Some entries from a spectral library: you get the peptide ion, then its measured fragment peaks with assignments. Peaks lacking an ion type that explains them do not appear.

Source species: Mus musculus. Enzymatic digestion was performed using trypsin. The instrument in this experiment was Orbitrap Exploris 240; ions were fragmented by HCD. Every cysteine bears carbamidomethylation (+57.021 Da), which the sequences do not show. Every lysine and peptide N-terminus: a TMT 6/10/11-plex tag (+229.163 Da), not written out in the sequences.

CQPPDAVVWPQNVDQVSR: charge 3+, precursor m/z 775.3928
159.09|0.80 "immonium W"
175.12|0.20 "y1"
230.17|0.39 "cleaved tag"
262.15|0.06 "y2"
310.14|0.14 "internal PPD"
340.16|0.09 "internal PQN"
381.18|0.09 "internal PPDA"
390.20|0.10 "b1"
480.24|0.05 "internal PPDAV"
489.28|0.27 "y4"
518.26|0.62 "b2"
521.77|0.14 "y9²⁺"
554.26|0.05 "internal PQNVD"
604.30|0.12 "y5"
615.31|0.04 "b3"
703.37|0.08 "y6"
817.42|0.25 "y7"
827.39|0.45 "b5"
898.43|0.68 "b6"
928.44|0.08 "y8-NH3"
945.47|0.13 "y8"
969.50|0.06 "a7"
997.50|0.50 "b7"
1025.50|0.05 "y9-NH3"
1042.53|1.00 "y9"
1096.57|0.30 "b8"
1228.61|0.21 "y10"
1327.67|0.08 "y11"
Match confidence: high